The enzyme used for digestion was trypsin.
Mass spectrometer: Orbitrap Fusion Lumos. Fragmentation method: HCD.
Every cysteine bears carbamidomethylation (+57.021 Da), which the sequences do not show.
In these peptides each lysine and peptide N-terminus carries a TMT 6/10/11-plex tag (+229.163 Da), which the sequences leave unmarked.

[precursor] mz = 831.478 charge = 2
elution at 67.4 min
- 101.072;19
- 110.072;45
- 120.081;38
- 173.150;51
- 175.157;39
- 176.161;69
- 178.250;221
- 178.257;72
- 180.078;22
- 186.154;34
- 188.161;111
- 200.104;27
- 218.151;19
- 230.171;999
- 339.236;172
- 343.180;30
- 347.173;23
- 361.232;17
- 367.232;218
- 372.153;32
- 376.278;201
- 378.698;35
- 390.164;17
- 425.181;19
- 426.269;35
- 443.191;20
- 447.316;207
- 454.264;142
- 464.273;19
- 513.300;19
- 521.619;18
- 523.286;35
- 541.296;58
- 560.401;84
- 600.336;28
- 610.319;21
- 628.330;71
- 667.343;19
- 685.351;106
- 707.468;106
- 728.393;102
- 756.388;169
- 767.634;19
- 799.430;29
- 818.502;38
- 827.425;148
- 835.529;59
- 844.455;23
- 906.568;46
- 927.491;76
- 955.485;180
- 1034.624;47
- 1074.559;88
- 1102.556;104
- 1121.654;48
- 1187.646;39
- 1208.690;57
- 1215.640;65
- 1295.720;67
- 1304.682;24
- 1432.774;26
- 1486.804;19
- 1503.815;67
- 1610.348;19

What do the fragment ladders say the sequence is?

From precursor m/z 831.478 and charge 2+, the neutral mass comes to 1660.941 Da.

The y series is read from the C-terminus and starts from water plus a proton (19.018):
y1 376.278: +357.260 = K(+229.16)
y2 447.316: +71.038 = A
y3 560.401: +113.085 = L/I
y4 707.468: +147.067 = F
y5 835.529: +128.061 = Q
y6 906.568: +71.039 = A
y? 1034.624: +128.056 = a gap (could be Q, or A + G, in either order)
y? 1121.654: +87.030 = S
y? 1208.690: +87.036 = S
y? 1295.720: +87.030 = S
The last y ion falls 366.23 short of MH+, which corresponds to H with the terminal +229.16

The b series goes from the N-terminus, and its starting value is a proton (1.007):
b1 367.232: +366.225 = H with the terminal +229.16
b2 454.264: +87.032 = S
b3 541.296: +87.032 = S
b4 628.330: +87.034 = S
b5 685.351: +57.021 = G
b6 756.388: +71.037 = A
b7 827.425: +71.037 = A
b8 955.485: +128.060 = Q
b9 1102.556: +147.071 = F
b10 1215.640: +113.084 = L/I
From the final b ion to the whole peptide (MH+ minus water): 428.30 = a gap (could be A + K(+229.16), in either order)

Assigned peptide HSSSGAAQFLAK, theoretical mass 1660.930 Da. The masses do not tell L from I, so that choice is not read from the ladders.

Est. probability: 99%
Annotated peaks:
imm(Q) 101.072
imm(H) 110.072
imm(F) 120.081
internal AQ 200.104
whole tag 230.171
a1 339.236
internal AQF 347.173
b1 367.232
y1 376.278
b6 2+ 378.698
a2 426.269
y2 447.316
b2 454.264
a3 513.300
b3-H2O 523.286
b3 541.296
y3 560.401
a4 600.336
b4-H2O 610.319
b4 628.330
b5-H2O 667.343
b5 685.351
y4 707.468
a6 728.393
b6 756.388
a7 799.430
y5-NH3 818.502
b7 827.425
y5 835.529
y6 906.568
a8 927.491
b8 955.485
y8 1034.624
a9 1074.559
b9 1102.556
y9 1121.654
a10 1187.646
y10 1208.690
b10 1215.640
y11 1295.720